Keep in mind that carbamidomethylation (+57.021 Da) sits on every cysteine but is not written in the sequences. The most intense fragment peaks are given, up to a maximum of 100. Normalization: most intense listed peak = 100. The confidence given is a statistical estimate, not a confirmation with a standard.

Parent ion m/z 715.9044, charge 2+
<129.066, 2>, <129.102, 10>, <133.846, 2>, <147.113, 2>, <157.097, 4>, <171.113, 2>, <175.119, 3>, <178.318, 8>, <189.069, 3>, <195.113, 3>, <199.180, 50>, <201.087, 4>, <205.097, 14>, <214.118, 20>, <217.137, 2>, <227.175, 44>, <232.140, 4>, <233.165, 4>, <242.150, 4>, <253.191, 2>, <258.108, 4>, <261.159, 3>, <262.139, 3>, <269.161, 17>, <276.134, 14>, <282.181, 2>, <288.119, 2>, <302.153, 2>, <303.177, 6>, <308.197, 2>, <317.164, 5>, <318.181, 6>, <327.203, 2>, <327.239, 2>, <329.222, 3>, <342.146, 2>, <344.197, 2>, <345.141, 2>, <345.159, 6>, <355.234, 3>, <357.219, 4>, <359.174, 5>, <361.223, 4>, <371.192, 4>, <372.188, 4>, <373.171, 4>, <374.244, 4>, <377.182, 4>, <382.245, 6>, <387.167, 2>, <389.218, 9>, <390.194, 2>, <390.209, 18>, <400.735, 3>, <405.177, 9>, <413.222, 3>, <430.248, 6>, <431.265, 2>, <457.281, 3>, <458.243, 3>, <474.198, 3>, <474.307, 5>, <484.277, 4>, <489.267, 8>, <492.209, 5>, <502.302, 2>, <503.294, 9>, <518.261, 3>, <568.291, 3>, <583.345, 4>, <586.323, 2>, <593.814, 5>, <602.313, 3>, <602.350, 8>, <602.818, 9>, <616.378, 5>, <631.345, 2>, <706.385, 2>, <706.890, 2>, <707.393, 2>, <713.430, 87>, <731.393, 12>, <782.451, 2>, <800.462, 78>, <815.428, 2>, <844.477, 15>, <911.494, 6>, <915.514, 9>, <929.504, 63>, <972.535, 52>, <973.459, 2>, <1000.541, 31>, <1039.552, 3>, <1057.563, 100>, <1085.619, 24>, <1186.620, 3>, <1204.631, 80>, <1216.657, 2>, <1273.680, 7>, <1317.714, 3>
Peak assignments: 129.066 [internal GA], 175.119 [y1], 199.180 [a2], 201.087 [internal AE], 205.097 [internal FG], 227.175 [b2], 232.140 [y2], 233.165 [internal LF-CO], 258.108 [internal GAE], 261.159 [internal LF], 276.134 [internal FGA], 288.119 [internal AES], 303.177 [y3], 318.181 [internal LFG], 345.141 [internal GAES], 357.219 [y7++], 374.244 [b3], 389.218 [internal LFGA], 390.209 [y4], 400.735 [y8++], 405.177 [internal FGAE], 431.265 [b4], 474.307 [a5], 502.302 [b5], 503.294 [y5], 593.814 [y12-H2O++], 602.818 [y12++], 616.378 [y6], 631.345 [b6], 707.393 [prec-NH3++], 713.430 [y7], 782.451 [y8-H2O], 800.462 [y8], 815.428 [b8], 911.494 [y9-H2O], 929.504 [y9], 1000.541 [y10], 1039.552 [y11-H2O], 1057.563 [y11], 1186.620 [y12-H2O], 1204.631 [y12], 1317.714 [y13]
Peptide matches:
1) LLFGAESPLLSAGR [99%]
Formula: C65H107N17O19
Calculated mass: 1429.7929 Da
Cleavages seen: 13 of 13
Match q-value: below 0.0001
Likely interfering peptide: GVGMLGAIELVQDK/2 at m/z 715.39, with 147.113 [y1], 157.097 [b2], 214.118 [b3], 262.139 [y2], 345.159 [b4], 458.243 [b5], 489.267 [y4], 602.350 [y5], 731.393 [y6], 844.477 [y7], 915.514 [y8], 972.535 [y9], 1085.619 [y10], 1216.657 [y11], 1273.680 [y12]

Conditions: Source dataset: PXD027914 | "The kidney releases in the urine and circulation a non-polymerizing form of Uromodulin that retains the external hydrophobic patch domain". The enzyme used for digestion was trypsin. MS/MS fragmentation: HCD.